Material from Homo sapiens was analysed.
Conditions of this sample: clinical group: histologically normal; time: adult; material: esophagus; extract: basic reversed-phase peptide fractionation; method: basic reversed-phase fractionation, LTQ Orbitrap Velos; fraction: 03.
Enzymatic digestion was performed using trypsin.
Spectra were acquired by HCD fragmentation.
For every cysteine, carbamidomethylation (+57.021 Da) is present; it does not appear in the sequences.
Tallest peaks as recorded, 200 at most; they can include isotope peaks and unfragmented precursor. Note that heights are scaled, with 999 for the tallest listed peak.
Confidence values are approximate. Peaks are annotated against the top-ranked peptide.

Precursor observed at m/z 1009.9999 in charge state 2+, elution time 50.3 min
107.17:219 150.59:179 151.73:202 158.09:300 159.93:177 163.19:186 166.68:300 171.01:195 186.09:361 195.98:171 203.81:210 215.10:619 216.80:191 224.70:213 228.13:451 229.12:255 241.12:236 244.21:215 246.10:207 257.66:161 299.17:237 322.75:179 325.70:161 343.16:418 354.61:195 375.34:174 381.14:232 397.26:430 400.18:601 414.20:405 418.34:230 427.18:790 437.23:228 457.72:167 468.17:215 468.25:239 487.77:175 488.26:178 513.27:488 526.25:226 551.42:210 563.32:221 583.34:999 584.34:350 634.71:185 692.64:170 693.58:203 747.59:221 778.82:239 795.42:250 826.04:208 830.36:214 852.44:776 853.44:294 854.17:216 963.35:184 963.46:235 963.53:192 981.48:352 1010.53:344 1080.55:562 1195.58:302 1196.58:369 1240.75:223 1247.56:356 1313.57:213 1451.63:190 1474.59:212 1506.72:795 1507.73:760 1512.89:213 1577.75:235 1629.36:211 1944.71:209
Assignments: y3 +HLK = 397.26; y4 +W = 583.34; y6 +PD = 795.42; y7 +G = 852.44; y8 +Q(+0.98) = 981.48; y9 +V = 1080.55; y10 +D = 1195.58; y13 +PDV = 1506.72; y14 +A = 1577.75; b2 +VD = 215.10; b5 +INA = 513.27; y8-H2O = 963.46; internal-INA = 299.17; internal-DIN = 343.16; internal-DINA = 414.20; internal-PDVD = 427.18; internal-WHL = 437.23; internal-PDVDV = 526.25; y4 13C = 584.34; y7 13C = 853.44; y10 13C = 1196.58; y13 13C = 1507.73
Putative IDs:
- VDINAPDVDVQ(+0.98)GPDWHLK	0.99
PTMs: deamidation on Q11
Chemical formula: C90H135N23O30
Error: +5.3 ppm
Explained intensity: 46%
Bond coverage: 10 of 17
Source protein: Neuroblast differentiation-associated protein AHNAK (AHNAK, Q09666)
Organism: Homo sapiens